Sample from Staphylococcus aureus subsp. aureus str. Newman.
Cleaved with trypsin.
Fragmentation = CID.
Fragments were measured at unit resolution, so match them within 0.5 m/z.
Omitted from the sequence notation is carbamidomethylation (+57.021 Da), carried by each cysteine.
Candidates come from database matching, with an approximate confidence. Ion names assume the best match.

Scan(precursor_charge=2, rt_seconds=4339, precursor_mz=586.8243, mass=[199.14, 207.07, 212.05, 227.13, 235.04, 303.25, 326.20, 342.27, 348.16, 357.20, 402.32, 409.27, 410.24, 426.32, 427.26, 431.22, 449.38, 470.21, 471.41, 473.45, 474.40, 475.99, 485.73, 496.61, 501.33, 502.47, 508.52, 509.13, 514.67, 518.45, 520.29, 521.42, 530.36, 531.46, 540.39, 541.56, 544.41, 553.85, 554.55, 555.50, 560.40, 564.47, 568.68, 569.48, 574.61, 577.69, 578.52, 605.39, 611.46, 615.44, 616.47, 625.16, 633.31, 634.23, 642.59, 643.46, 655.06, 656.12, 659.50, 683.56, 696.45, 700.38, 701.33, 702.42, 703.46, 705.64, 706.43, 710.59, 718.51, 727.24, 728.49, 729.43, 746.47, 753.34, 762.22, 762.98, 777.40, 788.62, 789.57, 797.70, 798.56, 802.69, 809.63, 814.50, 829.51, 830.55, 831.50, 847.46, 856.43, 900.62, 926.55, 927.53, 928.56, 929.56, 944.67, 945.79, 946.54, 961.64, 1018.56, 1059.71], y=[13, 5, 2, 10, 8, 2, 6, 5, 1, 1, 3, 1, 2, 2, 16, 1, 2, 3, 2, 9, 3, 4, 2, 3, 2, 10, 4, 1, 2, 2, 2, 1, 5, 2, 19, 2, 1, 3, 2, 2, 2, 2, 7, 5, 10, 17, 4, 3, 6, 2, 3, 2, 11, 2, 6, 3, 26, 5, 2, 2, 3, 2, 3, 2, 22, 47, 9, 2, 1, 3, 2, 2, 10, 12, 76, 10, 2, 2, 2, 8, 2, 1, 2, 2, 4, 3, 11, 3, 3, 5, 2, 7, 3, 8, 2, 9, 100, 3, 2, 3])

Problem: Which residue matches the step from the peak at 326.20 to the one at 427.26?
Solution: The gap is 101.06, which matches threonine (T), residue mass 101.05.

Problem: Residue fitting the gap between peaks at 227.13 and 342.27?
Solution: A residue mass of 115.03, that of aspartate (D), matches the observed gap of 115.14.

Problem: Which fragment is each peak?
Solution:
326.20: y3
427.26: y4
540.39: y5
703.46: y6
831.50: y7
946.54: y8
1059.71: y9
530.36: y9^2
227.13: b2
342.27: b3
633.31: b5
746.47: b6
847.46: b7
961.64: b8
1018.56: b9
410.24: y4-NH3
814.50: y7-NH3
929.56: y8-NH3
728.49: b6-H2O
829.51: b7-H2O
199.14: a2
605.39: a5
577.69: precursor-H2O^2
541.56: y5+i
634.23: b5+i

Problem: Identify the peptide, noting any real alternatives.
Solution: LIDQYLTNGK(+8) (0.99)

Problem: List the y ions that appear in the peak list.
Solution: y3, y4, y5, y6, y7, y8 and y9.

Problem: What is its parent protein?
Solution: Thioredoxin (NCTC8317_01881, A0AB74Q5Q8), residues 95 to 104 (shared; other genes: 6).

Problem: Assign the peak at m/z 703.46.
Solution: That's y6 at m/z 703.46, in other words the last 6 residues (YLTNGK), charge 1+.